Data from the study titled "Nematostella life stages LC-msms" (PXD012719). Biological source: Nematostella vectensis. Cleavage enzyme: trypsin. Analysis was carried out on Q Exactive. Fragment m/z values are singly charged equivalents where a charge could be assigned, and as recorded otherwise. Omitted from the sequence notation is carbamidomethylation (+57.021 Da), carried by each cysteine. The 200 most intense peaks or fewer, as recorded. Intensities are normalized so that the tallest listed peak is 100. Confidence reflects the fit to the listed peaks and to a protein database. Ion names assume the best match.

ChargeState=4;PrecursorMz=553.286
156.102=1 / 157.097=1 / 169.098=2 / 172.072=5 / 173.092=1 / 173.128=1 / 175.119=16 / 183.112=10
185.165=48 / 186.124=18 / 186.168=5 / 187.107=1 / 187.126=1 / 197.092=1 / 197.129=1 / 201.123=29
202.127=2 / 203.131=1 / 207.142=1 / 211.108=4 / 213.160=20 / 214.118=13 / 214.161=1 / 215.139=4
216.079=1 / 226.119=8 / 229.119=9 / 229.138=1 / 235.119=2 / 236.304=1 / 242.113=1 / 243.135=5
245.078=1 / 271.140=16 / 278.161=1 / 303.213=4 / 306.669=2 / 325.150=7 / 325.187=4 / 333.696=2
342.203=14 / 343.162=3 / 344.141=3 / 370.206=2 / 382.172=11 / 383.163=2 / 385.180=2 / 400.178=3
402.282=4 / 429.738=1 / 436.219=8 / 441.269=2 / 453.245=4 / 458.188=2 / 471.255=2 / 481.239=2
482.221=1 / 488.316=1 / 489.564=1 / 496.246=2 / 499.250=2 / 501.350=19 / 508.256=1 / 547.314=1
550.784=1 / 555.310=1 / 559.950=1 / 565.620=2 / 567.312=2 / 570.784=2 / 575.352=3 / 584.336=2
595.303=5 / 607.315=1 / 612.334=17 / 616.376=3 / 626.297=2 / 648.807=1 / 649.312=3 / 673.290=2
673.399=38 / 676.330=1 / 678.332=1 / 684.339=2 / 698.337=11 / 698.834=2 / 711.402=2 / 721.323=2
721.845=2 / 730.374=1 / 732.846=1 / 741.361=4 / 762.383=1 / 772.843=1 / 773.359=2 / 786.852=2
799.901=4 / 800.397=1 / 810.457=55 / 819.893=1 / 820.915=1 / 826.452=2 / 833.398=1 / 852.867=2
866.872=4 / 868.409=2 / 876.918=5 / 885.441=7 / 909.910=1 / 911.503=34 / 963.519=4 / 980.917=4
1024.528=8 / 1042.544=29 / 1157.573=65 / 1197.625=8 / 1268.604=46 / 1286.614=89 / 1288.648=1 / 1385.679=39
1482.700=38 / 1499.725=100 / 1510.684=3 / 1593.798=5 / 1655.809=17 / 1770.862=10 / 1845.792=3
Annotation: 157.097 int(GV), 172.072 int(NG), 175.119 y1, 185.165 a2, 186.124 int(VN-CO), 186.168 a2 isotope, 187.126 int(VN-CO) isotope, 201.123 int(EV-CO), 202.127 int(EV-CO) isotope, 211.108 int(EV-H2O), 213.160 b2, 214.118 int(VN), 214.161 b2 isotope, 215.139 int(IE-CO), 229.119 int(EV), 243.135 int(IE), 245.078 int(ED), 271.140 int(VNG), 303.213 y2, 325.150 int(EVN-H2O), 342.203 b3, 343.162 int(EVN), 370.206 int(VNGV), 385.180 int(NGVN), 402.282 y3, 441.269 b4, 458.188 int(NVED), 501.350 y4, 555.310 b5, 584.336 a6, 595.303 b6-NH3, 612.334 b6, 616.376 y5, 673.399 y6, 684.339 y12-H2O(2+), 711.402 b7, 741.361 y13-H2O(2+), 799.901 y14(2+), 800.397 y14(2+) isotope, 810.457 y7, 819.893 y15-NH3(2+), 876.918 y16-NH3(2+), 911.503 y8, 1024.528 y9-H2O, 1042.544 y9, 1157.573 y10, 1268.604 y11-H2O, 1286.614 y11, 1385.679 y12, 1482.700 y13-NH3, 1499.725 y13, 1655.809 y15
What it could be:
* VIEVNGVNVEDMTHGDVVKR (0.99)
Mods: none; Chemical formula: C93H156N28O32S; Theoretical neutral mass: 2209.1161 Da; Matched intensity: 81%; Bonds covered: 18 of 19; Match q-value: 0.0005; Taxon: Nematostella vectensis; Neutral mass: 2209.115 Da; Residues whose order the peaks leave open: V1-I2